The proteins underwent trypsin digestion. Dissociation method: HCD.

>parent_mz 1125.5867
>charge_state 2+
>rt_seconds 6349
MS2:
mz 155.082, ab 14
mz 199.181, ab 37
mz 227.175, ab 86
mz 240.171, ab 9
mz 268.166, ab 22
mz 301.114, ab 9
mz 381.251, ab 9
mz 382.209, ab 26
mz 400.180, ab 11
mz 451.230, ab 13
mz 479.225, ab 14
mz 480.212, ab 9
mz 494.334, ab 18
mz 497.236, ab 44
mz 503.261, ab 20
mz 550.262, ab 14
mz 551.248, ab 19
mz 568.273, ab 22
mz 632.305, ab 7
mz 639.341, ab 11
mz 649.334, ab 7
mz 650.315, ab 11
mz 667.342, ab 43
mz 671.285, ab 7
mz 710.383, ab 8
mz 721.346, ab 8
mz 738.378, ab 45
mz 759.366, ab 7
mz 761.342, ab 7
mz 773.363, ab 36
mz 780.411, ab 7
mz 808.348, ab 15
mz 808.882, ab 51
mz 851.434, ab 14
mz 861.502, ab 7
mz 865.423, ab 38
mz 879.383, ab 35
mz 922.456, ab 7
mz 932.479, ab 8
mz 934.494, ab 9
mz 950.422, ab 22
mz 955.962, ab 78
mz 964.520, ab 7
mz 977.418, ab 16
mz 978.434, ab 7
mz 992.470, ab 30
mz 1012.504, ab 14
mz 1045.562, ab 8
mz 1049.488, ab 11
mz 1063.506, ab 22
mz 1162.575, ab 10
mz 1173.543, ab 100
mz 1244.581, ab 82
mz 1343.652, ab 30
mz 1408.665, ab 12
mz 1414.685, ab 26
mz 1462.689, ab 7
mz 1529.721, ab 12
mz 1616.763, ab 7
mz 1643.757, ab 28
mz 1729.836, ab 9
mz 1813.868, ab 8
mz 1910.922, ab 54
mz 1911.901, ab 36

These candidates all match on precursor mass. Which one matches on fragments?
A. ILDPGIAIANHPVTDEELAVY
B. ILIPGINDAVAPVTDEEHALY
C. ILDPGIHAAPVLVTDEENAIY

Answer: B
Matched b and y ions by option: 2 for A, 16 for B and 2 for C.

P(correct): 99%
Peaks accounted for: {"int(PG)": 155.082, "a2": 199.181, "b2": 227.175, "int(IPG)": 268.166, "int(NDA)": 301.114, "int(LIPG)": 381.251, "int(PGIN)": 382.209, "int(GIND)": 400.180, "int(EHAL)": 451.230, "b5": 494.334, "int(PGIND)": 497.236, "y4": 503.261, "int(PGINDA)": 568.273, "y5": 632.305, "int(PVTDEE)": 671.285, "y6": 761.342, "y18^2+": 955.962, "y8": 977.418, "y19^2+": 1012.504, "y10": 1173.543, "y11": 1244.581, "y12": 1343.652, "y13": 1414.685, "y14": 1529.721, "y15": 1643.757, "y17": 1813.868, "y18": 1910.922}